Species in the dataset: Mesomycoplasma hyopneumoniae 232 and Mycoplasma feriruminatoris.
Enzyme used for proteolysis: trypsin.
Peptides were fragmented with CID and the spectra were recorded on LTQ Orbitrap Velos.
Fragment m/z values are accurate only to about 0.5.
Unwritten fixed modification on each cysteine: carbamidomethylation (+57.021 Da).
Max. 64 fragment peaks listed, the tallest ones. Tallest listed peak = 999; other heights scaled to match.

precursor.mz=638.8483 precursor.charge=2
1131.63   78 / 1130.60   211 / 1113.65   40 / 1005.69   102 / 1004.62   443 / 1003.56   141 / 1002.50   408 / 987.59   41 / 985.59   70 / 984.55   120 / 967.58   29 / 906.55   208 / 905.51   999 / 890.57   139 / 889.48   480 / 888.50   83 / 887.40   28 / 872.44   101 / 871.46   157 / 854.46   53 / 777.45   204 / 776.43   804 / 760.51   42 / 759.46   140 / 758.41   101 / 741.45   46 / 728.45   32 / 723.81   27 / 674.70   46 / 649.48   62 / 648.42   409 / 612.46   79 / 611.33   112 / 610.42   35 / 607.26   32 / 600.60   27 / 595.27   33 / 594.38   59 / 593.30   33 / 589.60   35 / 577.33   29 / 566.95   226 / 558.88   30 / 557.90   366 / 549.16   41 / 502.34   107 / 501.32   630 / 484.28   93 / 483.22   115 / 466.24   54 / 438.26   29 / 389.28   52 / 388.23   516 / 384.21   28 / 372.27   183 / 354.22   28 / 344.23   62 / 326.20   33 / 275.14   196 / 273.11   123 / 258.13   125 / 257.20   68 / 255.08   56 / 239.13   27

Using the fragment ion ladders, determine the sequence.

The precursor at m/z 638.8483, charge 2+, has a neutral mass of 1275.682 Da.

y series, read from the C-terminus, starting from water plus a proton (19.018):
y2 275.14: +256.12 = a gap consistent with K/Q + K/Q
y3 388.23: +113.09 = L/I
y4 501.32: +113.09 = L/I
y5 648.42: +147.10 = F
y6 776.43: +128.01 = K/Q
y7 905.51: +129.08 = E
y8 1004.62: +99.11 = V
Step from the final y ion to the whole peptide (MH+): 272.07 = an open gap

Start at 1.007 (a proton) and follow the b series from the N-terminus:
b? 273.11: +272.10 = an open gap
b? 372.27: +99.16 = V
b? 889.48: +517.21 = an open gap
b? 1002.50: +113.02 = L/I
b? 1130.60: +128.10 = K/Q
Step from the last b ion to MH+ less water: 128.08 = K/Q

These steps get as far as {272.10}VE(K/Q)FLL(K/Q)(K/Q), leaving the gaps open. Any L could be I.

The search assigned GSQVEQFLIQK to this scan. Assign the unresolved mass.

GSQ weighs 272.112, for the gap of 272.10.
Calculated mass 1275.682 Da; observed 1275.682 Da.

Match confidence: 0.99
Annotation: 255.08 is b3-H2O; 257.20 is y2-H2O; 258.13 is y2-NH3; 273.11 is b3; 275.14 is y2; 344.23 is a4; 354.22 is b4-H2O; 372.27 is b4; 388.23 is y3; 389.28 is y3 iso1; 483.22 is b5-H2O; 501.32 is y4; 502.34 is y4 iso1; 557.90 is y9-H2O++; 566.95 is y9++; 610.42 is y10++; 611.33 is b6-H2O; 648.42 is y5; 649.48 is y5 iso1; 758.41 is b7-H2O; 759.46 is y6-NH3; 760.51 is y6-NH3 iso1; 776.43 is y6; 777.45 is y6 iso1; 871.46 is b8-H2O; 888.50 is y7-NH3; 889.48 is b8; 890.57 is b8 iso1; 905.51 is y7; 906.55 is y7 iso1; 984.55 is b9-H2O; 987.59 is y8-NH3; 1002.50 is b9; 1003.56 is b9 iso1; 1004.62 is y8; 1005.69 is y8 iso1; 1113.65 is b10-NH3; 1130.60 is b10; 1131.63 is b10 iso1